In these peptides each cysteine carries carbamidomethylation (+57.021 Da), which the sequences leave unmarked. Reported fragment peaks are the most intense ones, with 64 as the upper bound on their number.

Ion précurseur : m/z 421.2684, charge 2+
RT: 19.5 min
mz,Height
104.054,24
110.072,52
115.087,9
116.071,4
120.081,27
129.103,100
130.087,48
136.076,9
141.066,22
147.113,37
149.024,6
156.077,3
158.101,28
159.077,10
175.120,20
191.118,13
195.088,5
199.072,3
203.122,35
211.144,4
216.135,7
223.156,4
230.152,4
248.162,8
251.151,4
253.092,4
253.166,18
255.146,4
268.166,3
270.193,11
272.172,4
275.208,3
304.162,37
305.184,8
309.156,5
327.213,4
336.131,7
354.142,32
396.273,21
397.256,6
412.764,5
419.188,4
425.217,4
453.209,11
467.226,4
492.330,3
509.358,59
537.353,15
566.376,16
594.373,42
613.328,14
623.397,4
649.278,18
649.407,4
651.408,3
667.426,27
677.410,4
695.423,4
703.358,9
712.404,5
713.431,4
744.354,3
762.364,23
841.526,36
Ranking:
1. LRGPIGTK, 99%
Mods: none; Elemental formula: C37H68N12O10; Monoisotopic mass: 840.5181 Da; Share of listed intensity explained: 46%; Stretches of unproven order: L1-R2, P4-I5
Peak identities: y1-H2O (129.10) | y1-NH3 (130.09) | y1 (147.11) | y2-H2O (230.15) | y2 (248.16) | b2-NH3 (253.17) | internal GPI (268.17) | b2 (270.19) | y3 (305.18) | b3 (327.21) | a5 (509.36) | b5 (537.35) | a6 (566.38) | b6 (594.37) | a7 (667.43) | b7-H2O (677.41) | b7 (695.42) | prec (841.53)

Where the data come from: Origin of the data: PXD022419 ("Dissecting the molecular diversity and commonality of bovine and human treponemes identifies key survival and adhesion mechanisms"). Sample conditions: material: cell pellet. Digestion was done with trypsin. The data come from Q Exactive.